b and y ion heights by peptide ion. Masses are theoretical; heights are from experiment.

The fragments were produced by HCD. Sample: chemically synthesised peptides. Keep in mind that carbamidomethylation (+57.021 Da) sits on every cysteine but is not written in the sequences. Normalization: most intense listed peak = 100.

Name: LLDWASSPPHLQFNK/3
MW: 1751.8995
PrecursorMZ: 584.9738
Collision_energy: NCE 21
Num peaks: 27
147.113 1 y1
227.175 31 b2
261.156 1 y2
342.202 20 b3
408.224 1 y3
442.243 1 y7²⁺
490.769 19 y8²⁺
528.282 6 b4
534.285 8 y9²⁺
536.283 1 y4
552.777 1 b10²⁺
577.801 35 y10²⁺
599.319 6 b5
613.320 53 y11²⁺
649.367 1 y5
686.351 1 b6
706.359 30 y12²⁺
763.873 100 y13²⁺
773.383 1 b7
786.426 1 y6
803.904 1 b14²⁺
820.415 9 y14²⁺
883.478 1 y7
980.531 6 y8
1067.563 1 y9
1154.595 2 y10
1225.632 1 y11

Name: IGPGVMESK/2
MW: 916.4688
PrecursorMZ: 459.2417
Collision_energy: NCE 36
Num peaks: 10
147.113 100 y1
171.113 48 b2
234.145 63 y2
325.187 14 b4
363.187 55 y3
374.189 52 y7²⁺
494.228 51 y4
593.296 10 y5
650.318 98 y6
804.392 51 y8

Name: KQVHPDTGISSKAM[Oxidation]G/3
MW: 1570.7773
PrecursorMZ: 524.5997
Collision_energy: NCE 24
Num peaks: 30
223.075 6 y2
247.148 2 b4²⁺
294.112 4 y3
298.639 7 y6²⁺
353.188 43 b6²⁺
355.181 5 y7²⁺
356.229 4 b3
403.711 25 b7²⁺
422.207 6 y4
432.222 33 b8²⁺
434.216 3 y9²⁺
488.764 41 b9²⁺
493.288 70 b4
509.239 18 y5
532.280 25 b10²⁺
540.255 100 y11²⁺
596.271 84 y6
608.785 11 y12²⁺
639.844 6 b12²⁺
658.319 43 y13²⁺
675.362 7 b13²⁺
705.368 3 b6
709.355 10 y7
722.348 30 y14²⁺
766.376 19 y8
806.416 3 b7
863.437 11 b8
867.424 16 y9
982.451 3 y10
1079.504 6 y11